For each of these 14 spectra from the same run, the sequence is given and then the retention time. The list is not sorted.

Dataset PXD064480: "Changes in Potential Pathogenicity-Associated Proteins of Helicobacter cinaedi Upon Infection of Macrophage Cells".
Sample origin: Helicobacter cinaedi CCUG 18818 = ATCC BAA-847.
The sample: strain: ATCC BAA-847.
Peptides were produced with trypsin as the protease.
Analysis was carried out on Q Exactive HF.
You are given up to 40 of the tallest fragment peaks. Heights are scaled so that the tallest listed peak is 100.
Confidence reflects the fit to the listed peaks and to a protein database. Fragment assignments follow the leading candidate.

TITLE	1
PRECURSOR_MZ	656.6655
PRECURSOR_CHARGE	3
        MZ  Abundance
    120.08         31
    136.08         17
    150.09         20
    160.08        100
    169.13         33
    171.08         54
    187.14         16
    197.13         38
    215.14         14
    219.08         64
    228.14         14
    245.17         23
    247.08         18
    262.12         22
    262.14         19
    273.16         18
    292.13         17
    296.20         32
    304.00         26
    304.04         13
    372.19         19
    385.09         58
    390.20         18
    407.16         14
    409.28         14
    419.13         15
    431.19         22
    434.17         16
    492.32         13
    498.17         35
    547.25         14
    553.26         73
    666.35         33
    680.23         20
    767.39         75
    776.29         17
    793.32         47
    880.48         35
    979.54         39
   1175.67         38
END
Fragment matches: {"262.14": "y2", "390.20": "y3", "553.26": "y4", "666.35": "y5", "767.39": "y6", "880.48": "y7", "979.54": "y8", "1175.67": "y10", "247.08": "b2", "419.13": "b4", "680.23": "b6", "793.32": "b7", "372.19": "y3-H2O", "776.29": "b7-NH3", "219.08": "a2", "169.13": "int PV-CO", "187.14": "int IT-CO", "197.13": "int PV", "215.14": "int IT", "228.14": "int NI", "262.12": "int FN", "292.13": "int YQ", "296.20": "int PVV", "407.16": "int YQD", "409.28": "int IPVV", "434.17": "int GDFN", "120.08": "immonium F", "136.08": "immonium Y"}
Putative IDs:
* DMGDFNIPVVITIYQDK	99%
RT (min): 123.6

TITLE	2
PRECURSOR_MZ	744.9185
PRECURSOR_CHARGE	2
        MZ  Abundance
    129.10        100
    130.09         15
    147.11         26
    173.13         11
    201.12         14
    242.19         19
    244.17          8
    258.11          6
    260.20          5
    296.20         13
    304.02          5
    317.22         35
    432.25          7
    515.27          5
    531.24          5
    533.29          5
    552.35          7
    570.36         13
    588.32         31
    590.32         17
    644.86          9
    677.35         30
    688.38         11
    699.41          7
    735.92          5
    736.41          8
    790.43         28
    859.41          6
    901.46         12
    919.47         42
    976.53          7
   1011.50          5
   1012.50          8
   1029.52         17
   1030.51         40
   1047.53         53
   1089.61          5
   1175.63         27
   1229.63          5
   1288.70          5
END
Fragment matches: {"147.11": "y1", "260.20": "y2", "317.22": "y3", "432.25": "y4", "533.29": "y5", "590.32": "y6", "677.35": "y7", "790.43": "y8", "919.47": "y9", "1047.53": "y10", "1175.63": "y11", "588.32": "y11(2+)", "1288.70": "y12", "644.86": "y12(2+)", "688.38": "y13(2+)", "201.12": "b2", "570.36": "b5", "699.41": "b6", "1229.63": "b12", "129.10": "y1-H2O", "130.09": "y1-NH3", "242.19": "y2-H2O", "901.46": "y9-H2O", "1029.52": "y10-H2O", "1030.51": "y10-NH3", "515.27": "y10-H2O(2+)", "296.20": "b3-H2O", "552.35": "b5-H2O", "173.13": "a2", "735.92": "precursor-H2O(2+)", "736.41": "precursor-NH3(2+)", "258.11": "int QE"}
Putative IDs:
* LSIKQELSGTDGIK	99%
RT (min): 67.0

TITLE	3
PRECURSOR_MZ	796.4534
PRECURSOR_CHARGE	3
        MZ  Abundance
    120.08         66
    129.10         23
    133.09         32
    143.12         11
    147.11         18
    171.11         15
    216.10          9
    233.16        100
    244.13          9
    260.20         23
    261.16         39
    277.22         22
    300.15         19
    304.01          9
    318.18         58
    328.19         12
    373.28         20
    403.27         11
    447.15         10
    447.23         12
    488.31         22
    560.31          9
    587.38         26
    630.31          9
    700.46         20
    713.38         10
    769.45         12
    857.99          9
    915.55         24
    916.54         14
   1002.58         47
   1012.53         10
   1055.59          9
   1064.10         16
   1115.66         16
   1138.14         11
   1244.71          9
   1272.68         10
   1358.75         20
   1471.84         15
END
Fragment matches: {"147.11": "y1", "260.20": "y2", "373.28": "y3", "488.31": "y4", "587.38": "y5", "700.46": "y6", "915.55": "y8", "1002.58": "y9", "1115.66": "y10", "1244.71": "y11", "1358.75": "y12", "1471.84": "y13", "857.99": "y15(2+)", "1064.10": "y19(2+)", "261.16": "b2", "318.18": "b3", "560.31": "b5", "1272.68": "b11", "129.10": "y1-H2O", "233.16": "a2", "143.12": "int GL-CO", "171.11": "int GL", "216.10": "int SQ", "244.13": "int DK", "300.15": "int GLE", "328.19": "int IVD", "447.23": "int FGLE", "120.08": "immonium F"}
Putative IDs:
* IFGLEIDKLNELSSQIVDILK	99%
RT (min): 127.7

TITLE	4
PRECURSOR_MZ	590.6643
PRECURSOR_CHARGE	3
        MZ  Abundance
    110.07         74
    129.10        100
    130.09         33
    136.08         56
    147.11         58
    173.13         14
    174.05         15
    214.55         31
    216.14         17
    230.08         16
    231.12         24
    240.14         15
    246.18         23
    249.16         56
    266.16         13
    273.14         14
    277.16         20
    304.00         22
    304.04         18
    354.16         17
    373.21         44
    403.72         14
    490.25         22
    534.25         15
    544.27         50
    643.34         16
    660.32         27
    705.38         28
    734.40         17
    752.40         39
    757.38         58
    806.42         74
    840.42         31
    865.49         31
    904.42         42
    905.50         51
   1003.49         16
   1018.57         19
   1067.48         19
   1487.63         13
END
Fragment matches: {"147.11": "y1", "246.18": "y2", "490.25": "y4", "705.38": "y6", "806.42": "y7", "403.72": "y7(2+)", "905.50": "y8", "1018.57": "y9", "266.16": "b2", "752.40": "b7", "865.49": "b8", "129.10": "y1-H2O", "130.09": "y1-NH3", "734.40": "b7-H2O", "110.07": "immonium H"}
Putative IDs:
* KHNATSLLVTSKDEVK	99%
Apparently also in the isolation window: IYM(ox)NVGNPEK [z=2] - b2 277.16, y3 373.21, y5 544.27, y6 643.34, y8 904.42, y9 1067.48
RT (min): 40.0

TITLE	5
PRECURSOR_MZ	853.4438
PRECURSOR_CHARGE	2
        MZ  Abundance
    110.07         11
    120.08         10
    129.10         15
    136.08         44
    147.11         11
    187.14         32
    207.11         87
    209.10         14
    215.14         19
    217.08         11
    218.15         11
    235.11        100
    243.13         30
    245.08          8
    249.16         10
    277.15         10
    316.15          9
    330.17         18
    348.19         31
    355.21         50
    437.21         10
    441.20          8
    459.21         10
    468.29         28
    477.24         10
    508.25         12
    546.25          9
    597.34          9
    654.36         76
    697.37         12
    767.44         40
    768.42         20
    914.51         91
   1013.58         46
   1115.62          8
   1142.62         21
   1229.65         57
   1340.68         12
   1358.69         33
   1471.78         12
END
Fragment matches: {"147.11": "y1", "218.15": "y2", "355.21": "y3", "468.29": "y4", "597.34": "y5", "654.36": "y6", "767.44": "y7", "914.51": "y8", "1013.58": "y9", "1142.62": "y10", "1229.65": "y11", "1358.69": "y12", "1471.78": "y13", "235.11": "b2", "348.19": "b3", "477.24": "b4", "129.10": "y1-H2O", "1340.68": "y12-H2O", "546.25": "b5-H2O", "207.11": "a2", "209.10": "int HA", "215.14": "int LE-CO", "217.08": "int ES", "243.13": "int LE", "249.16": "int YL-CO", "277.15": "int YL", "316.15": "int SEV", "330.17": "int LES", "437.21": "int GELH", "459.21": "int LESE", "110.07": "immonium H", "120.08": "immonium F", "136.08": "immonium Y"}
Putative IDs:
* AYLESEVFIGELHAK	99%
RT (min): 97.7

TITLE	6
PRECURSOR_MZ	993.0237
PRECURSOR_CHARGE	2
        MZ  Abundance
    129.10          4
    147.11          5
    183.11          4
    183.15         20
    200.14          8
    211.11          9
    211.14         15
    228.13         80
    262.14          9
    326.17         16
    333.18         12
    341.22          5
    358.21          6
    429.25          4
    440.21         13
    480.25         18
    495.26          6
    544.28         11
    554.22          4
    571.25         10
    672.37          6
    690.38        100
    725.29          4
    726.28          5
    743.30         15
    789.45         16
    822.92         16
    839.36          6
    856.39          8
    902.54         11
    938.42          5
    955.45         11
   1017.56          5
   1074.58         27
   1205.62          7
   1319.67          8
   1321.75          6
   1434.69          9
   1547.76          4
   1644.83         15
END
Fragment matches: {"147.11": "y1", "262.14": "y2", "333.18": "y3", "480.25": "y4", "690.38": "y6", "789.45": "y7", "902.54": "y8", "1017.56": "y9", "1074.58": "y10", "1205.62": "y11", "1319.67": "y12", "1434.69": "y13", "1644.83": "y15", "822.92": "y15(2+)", "228.13": "b2", "341.22": "b3", "129.10": "y1-H2O", "672.37": "y6-H2O", "211.11": "b2-NH3", "200.14": "a2", "183.15": "int IP-CO", "211.14": "int IP", "326.17": "int PLD", "358.21": "int PLF", "429.25": "int PLFA", "440.21": "int PLDN", "544.28": "int PLFAD", "571.25": "int PLDNM"}
Putative IDs:
* INIPLDNMGDIVPLFADK	99%
RT (min): 124.2

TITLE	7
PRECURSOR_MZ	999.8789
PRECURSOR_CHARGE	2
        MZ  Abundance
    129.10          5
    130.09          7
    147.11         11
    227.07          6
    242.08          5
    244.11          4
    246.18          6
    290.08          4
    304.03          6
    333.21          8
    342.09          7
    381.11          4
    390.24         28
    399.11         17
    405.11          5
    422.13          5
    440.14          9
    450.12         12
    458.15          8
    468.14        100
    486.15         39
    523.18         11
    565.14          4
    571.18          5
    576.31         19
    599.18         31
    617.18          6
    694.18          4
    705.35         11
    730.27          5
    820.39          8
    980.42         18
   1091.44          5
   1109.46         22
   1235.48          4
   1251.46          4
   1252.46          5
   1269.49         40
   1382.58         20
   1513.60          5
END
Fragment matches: {"147.11": "y1", "246.18": "y2", "333.21": "y3", "390.24": "y4", "576.31": "y5", "705.35": "y6", "820.39": "y7", "980.42": "y8", "1109.46": "y9", "1269.49": "y10", "1382.58": "y11", "1513.60": "y12", "227.07": "b2", "342.09": "b3", "399.11": "b4", "486.15": "b5", "617.18": "b6", "730.27": "b7", "129.10": "y1-H2O", "130.09": "y1-NH3", "1091.44": "y9-H2O", "1251.46": "y10-H2O", "1252.46": "y10-NH3", "381.11": "b4-H2O", "468.14": "b5-H2O", "599.18": "b6-H2O", "458.15": "a5", "244.11": "int WG", "290.08": "int C(cam)E", "405.11": "int EC(cam)D", "565.14": "int C(cam)EC(cam)D"}
Putative IDs:
* (pyro)-QDDGSMLC(cam)EC(cam)DEWGSVK	99%
RT (min): 107.8

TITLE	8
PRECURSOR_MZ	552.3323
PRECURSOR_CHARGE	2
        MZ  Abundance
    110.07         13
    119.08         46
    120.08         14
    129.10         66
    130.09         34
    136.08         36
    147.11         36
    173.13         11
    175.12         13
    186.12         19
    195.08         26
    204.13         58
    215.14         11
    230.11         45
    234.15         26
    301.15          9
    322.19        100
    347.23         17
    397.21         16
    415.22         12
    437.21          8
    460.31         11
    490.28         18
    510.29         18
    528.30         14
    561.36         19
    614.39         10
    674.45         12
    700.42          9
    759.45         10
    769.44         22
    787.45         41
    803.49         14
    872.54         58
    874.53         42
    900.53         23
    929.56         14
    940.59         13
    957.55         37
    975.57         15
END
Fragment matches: {"147.11": "y1", "204.13": "y2", "614.39": "y6", "940.59": "y9", "490.28": "b4", "700.42": "b6", "787.45": "b7", "900.53": "b8", "957.55": "b9", "129.10": "y1-H2O", "130.09": "y1-NH3", "186.12": "y2-H2O", "769.44": "b7-H2O", "759.45": "a7", "872.54": "a8", "929.56": "a9", "136.08": "immonium Y"}
Putative IDs:
* YGLRPLSLGK	99%
Apparently also in the isolation window: TQAEITLISK [z=2] - b2 230.11, y2 234.15, b3 301.15, y3 347.23, y4 460.31, y5 561.36, y6 674.45, y7 803.49, y8 874.53
RT (min): 65.1

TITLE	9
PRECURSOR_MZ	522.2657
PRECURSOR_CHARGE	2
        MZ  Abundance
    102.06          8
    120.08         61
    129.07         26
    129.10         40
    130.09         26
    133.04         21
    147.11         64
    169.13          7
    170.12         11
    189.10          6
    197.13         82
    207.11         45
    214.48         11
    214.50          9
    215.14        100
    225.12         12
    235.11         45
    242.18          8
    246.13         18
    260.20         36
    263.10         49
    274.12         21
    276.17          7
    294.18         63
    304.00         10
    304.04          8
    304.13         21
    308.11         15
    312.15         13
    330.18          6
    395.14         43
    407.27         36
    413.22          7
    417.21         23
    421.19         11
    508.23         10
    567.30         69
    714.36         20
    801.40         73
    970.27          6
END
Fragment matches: {"147.11": "y1", "294.18": "y2", "407.27": "y3", "567.30": "y4", "714.36": "y5", "801.40": "y6", "129.10": "y1-H2O", "130.09": "y1-NH3", "276.17": "y2-H2O", "225.12": "b2-H2O", "312.15": "b3-H2O", "102.06": "a1", "215.14": "a2", "207.11": "int SF-CO", "235.11": "int SF", "246.13": "int C(cam)I-CO", "274.12": "int C(cam)I", "308.11": "int FC(cam)", "395.14": "int SFC(cam)", "120.08": "immonium F", "133.04": "immonium C(cam)"}
Putative IDs:
* EISFC(cam)IFK	99%
RT (min): 106.7

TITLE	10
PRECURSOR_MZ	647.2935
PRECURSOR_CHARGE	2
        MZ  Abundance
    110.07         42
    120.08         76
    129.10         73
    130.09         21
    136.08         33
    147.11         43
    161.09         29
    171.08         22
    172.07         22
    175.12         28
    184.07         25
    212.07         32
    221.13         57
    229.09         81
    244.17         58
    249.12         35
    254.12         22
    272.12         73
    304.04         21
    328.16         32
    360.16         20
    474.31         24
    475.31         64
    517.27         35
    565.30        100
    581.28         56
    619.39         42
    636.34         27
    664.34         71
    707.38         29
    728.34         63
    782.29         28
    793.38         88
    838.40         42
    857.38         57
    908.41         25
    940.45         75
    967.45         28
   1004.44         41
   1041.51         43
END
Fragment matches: {"175.12": "y1", "581.28": "y5", "728.34": "y6", "857.38": "y7", "1004.44": "y8", "517.27": "y5-CH4SO", "664.34": "y6-CH4SO", "793.38": "y7-CH4SO", "940.45": "y8-CH4SO", "1041.51": "y9-CH4SO", "171.08": "b2-H2O", "272.12": "b3-H2O", "161.09": "a2", "120.08": "immonium F"}
Putative IDs:
* TSTFEFTM(ox)GTR	99%
RT (min): 63.4

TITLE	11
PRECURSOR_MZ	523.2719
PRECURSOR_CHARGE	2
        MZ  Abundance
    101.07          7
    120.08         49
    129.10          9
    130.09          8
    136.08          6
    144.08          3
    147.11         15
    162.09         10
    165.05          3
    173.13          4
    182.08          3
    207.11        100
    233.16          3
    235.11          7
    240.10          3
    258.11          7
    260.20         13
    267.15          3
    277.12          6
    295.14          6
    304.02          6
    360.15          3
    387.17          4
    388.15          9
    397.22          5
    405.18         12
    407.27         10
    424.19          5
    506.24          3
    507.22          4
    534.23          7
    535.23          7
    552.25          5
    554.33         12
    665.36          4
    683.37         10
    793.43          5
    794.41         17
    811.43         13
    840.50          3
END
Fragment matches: {"147.11": "y1", "260.20": "y2", "407.27": "y3", "554.33": "y4", "683.37": "y5", "811.43": "y6", "235.11": "b2", "129.10": "y1-H2O", "130.09": "y1-NH3", "793.43": "y6-H2O", "794.41": "y6-NH3", "397.22": "y6-H2O(2+)", "207.11": "a2", "240.10": "int QE-H2O", "258.11": "int QE", "267.15": "int FF-CO", "277.12": "int EF", "295.14": "int FF", "387.17": "int FQE-H2O", "405.18": "int FQE", "424.19": "int EFF", "552.25": "int FQEF", "101.07": "immonium Q", "120.08": "immonium F"}
Putative IDs:
* SFQEFFIK	99%
RT (min): 99.2

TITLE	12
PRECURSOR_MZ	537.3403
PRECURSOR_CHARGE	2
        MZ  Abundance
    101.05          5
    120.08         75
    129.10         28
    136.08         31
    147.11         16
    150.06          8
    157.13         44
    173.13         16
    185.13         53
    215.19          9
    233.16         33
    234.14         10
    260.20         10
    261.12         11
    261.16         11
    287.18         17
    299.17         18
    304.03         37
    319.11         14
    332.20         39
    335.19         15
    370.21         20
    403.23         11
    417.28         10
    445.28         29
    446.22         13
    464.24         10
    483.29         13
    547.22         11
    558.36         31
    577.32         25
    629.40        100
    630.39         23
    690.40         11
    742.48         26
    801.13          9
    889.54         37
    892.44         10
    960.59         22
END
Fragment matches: {"147.11": "y1", "260.20": "y2", "558.36": "y5", "742.48": "y7", "889.54": "y8", "960.59": "y9", "185.13": "b2", "332.20": "b3", "445.28": "b4", "629.40": "b6", "129.10": "y1-H2O", "157.13": "a2", "417.28": "a4", "233.16": "int FI-CO", "261.16": "int FI", "299.17": "int LGQ", "370.21": "int ALGQ", "403.23": "int AFIA", "120.08": "immonium F"}
Putative IDs:
* IAFIALGQIK	99%
RT (min): 107.3

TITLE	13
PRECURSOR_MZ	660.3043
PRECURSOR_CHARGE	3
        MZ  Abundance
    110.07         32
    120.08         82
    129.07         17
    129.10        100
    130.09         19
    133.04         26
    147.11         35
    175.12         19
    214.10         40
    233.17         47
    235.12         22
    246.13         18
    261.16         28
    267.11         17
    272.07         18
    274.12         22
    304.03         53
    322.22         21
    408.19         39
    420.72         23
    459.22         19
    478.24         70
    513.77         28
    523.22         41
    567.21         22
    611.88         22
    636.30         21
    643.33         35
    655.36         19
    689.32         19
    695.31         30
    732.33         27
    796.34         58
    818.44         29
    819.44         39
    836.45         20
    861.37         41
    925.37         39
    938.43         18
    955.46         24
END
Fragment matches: {"147.11": "y1", "408.19": "y3", "523.22": "y4", "636.30": "y5", "796.34": "y6", "925.37": "y7", "261.16": "b2", "655.36": "b5", "420.72": "b7(2+)", "955.46": "b8", "478.24": "b8(2+)", "129.10": "y1-H2O", "130.09": "y1-NH3", "459.22": "y4-CH4SO", "732.33": "y6-CH4SO", "861.37": "y7-CH4SO", "938.43": "b8-NH3", "233.17": "a2", "246.13": "int C(cam)I-CO", "267.11": "int HE", "274.12": "int C(cam)I", "110.07": "immonium H", "120.08": "immonium F", "133.04": "immonium C(cam)"}
Putative IDs:
* FLKHEANDVEC(cam)IDM(ox)NK	99%
RT (min): 46.4

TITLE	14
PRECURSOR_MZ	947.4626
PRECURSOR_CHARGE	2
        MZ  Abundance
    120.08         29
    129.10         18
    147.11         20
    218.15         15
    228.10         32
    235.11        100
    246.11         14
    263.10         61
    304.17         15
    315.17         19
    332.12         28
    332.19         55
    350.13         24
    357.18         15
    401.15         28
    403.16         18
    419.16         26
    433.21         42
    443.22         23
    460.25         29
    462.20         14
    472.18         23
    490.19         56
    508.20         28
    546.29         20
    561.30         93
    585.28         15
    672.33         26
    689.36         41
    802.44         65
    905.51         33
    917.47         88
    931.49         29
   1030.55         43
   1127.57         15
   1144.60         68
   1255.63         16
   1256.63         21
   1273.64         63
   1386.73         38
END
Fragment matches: {"147.11": "y1", "218.15": "y2", "332.19": "y3", "460.25": "y4", "561.30": "y5", "689.36": "y6", "802.44": "y7", "917.47": "y8", "1030.55": "y9", "1144.60": "y10", "1273.64": "y11", "1386.73": "y12", "263.10": "b2", "350.13": "b3", "508.20": "b5", "129.10": "y1-H2O", "315.17": "y3-NH3", "443.22": "y4-NH3", "672.33": "y6-NH3", "1127.57": "y10-NH3", "1255.63": "y11-H2O", "332.12": "b3-H2O", "419.16": "b4-H2O", "490.19": "b5-H2O", "235.11": "a2", "228.10": "int SSA-H2O", "246.11": "int SSA", "357.18": "int LEN", "120.08": "immonium F", "1256.63": "y11-H2O+i"}
Putative IDs:
* DFSSALENLDLQTQNAK	99%
RT (min): 113.3